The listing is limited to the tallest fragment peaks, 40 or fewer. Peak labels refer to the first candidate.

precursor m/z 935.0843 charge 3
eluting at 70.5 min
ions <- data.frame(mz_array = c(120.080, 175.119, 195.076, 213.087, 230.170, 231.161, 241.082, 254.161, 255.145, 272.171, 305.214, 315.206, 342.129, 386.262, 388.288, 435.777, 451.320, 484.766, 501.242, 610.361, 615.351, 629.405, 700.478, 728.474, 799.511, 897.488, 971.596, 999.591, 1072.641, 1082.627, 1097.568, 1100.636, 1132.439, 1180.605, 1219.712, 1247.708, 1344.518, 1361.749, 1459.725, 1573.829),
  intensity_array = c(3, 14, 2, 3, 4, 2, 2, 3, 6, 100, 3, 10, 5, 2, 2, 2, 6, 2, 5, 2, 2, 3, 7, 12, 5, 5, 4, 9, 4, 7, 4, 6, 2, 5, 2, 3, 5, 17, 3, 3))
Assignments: 175.119 = y1 | 272.171 = y2 | 501.242 = y4 | 1132.439 = y9 | 1344.518 = y11 | 231.161 = b1++ | 897.488 = b5 | 484.766 = b6++ | 1097.568 = b7 | 1459.725 = b10 | 254.161 = y2-H2O | 255.145 = y2-NH3 | 629.405 = b3-H2O | 315.206 = b3-H2O++ | 728.474 = b4-H2O | 1180.605 = b8-H2O | 213.087 = internal-PD | 342.129 = internal-PDE | 120.080 = imm. F | 305.214 = cleaved tag
Best match: (+304.21)-RVSVC(+47.98)AETFNPDEEEEDNDPR - 40%

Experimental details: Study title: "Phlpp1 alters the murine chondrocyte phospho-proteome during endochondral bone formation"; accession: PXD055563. Organism: Mus musculus. Sample details: material: chondrocytes; extract: phosphopeptide enriched (Fe-NTA); fraction: 04. Digestion protease: trypsin. Mass spectrometer used: Orbitrap Fusion Lumos.